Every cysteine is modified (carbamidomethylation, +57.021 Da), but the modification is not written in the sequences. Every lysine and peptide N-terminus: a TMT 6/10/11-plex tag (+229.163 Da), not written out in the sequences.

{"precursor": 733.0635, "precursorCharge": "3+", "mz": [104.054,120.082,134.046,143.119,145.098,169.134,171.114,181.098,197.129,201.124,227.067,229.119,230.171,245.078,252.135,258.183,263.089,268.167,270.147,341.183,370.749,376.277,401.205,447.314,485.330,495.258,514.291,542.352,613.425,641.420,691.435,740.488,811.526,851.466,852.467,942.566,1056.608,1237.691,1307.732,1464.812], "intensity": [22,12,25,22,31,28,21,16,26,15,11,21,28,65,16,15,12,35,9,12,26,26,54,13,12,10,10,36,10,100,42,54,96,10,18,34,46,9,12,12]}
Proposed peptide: AALGVVAMNPTAAATPVAVED
Confidence: 90%
Molecular formula: C93[13C]4H162N23[15N]O31S
Intensity explained: 72%
Cleavages seen: 9 of 20
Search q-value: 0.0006
Protein match: Protein RecA (recA, Q0KE78)
Taxon: Cupriavidus necator
Precursor neutral mass: 2196.169 Da
Order not shown by the fragments: A1-L3, P10-V19
Peak assignments: 641.420 b5, 811.526 b7, 245.078 y2-H2O, 740.488 b6, 1056.608 b9, 542.352 b4, 268.167 int(PVA), 942.566 b8, 230.171 intact tag, 169.134 int(PV-CO), 197.129 int(PV), 134.046 y1, 143.119 int(LG-CO), 104.054 imm M, 229.119 int(VE), 171.114 int(LG), 252.135 int(PTA-H2O), 201.124 int(VE-CO), 341.183 int(PTAA), 263.089 y2, 1307.732 b12-H2O, 485.330 b3, 613.425 a5, 1237.691 b11-NH3, 270.147 int(PTA)

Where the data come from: Species: Cupriavidus necator H16. Sample conditions: strain: H16; material: cells. The proteins underwent trypsin digestion. Acquisition was done on Q Exactive. Peaks come from MaxQuant's processed lists, in which most multiply charged fragments are given as 1+.